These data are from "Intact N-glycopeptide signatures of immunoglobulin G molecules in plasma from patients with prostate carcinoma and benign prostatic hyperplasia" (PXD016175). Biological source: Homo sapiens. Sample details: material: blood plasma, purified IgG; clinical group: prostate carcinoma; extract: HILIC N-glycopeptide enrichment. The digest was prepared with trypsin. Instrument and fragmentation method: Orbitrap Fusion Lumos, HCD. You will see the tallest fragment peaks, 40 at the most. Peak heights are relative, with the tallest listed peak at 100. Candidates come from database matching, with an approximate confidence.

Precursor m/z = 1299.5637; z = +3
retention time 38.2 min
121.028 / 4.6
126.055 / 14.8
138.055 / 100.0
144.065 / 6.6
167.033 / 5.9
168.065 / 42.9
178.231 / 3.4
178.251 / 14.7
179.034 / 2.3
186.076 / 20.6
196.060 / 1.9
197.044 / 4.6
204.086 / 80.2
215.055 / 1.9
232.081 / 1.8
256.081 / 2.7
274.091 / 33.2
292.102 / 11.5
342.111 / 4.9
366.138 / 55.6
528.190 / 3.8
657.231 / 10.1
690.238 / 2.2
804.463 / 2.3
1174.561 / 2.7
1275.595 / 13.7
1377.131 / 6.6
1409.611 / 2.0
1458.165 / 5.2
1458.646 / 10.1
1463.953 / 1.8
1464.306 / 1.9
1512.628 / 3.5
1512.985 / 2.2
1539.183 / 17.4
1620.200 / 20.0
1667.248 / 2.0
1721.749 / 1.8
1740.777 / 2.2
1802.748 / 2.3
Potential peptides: no confident match